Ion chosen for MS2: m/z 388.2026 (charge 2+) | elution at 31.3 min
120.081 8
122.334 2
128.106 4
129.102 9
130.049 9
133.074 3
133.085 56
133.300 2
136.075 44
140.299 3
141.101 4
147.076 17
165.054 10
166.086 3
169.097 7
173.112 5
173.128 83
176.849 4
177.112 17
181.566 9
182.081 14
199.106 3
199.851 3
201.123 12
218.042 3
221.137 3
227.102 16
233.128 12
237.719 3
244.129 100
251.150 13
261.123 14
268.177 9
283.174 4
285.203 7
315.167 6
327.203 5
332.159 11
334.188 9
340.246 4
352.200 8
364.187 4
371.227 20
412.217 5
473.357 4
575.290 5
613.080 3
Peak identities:
130.049  y1-NH3
136.075  imm. Y
141.101  internal-PA-CO
147.076  y1
169.097  internal-PA
173.128  a2
201.123  b2
227.102  y2-NH3
233.128  internal-YP-CO
244.129  y2
261.123  internal-YP
315.167  y3
332.159  internal-YPA
364.187  b3
412.217  y4
575.290  y5
Possible identities:
1. SIYPAPQ | 99%
PTMs: none; Molecular formula: C36H54N8O11; Monoisotopic mass: 774.3912 Da; Cleavages seen: 5 of 6; Order not fixed by the main ion series: S1-I2

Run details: The analysed material came from Homo sapiens. Peptides were produced with chymotrypsin as the protease. Spectra were acquired by HCD fragmentation; the instrument was Orbitrap Eclipse.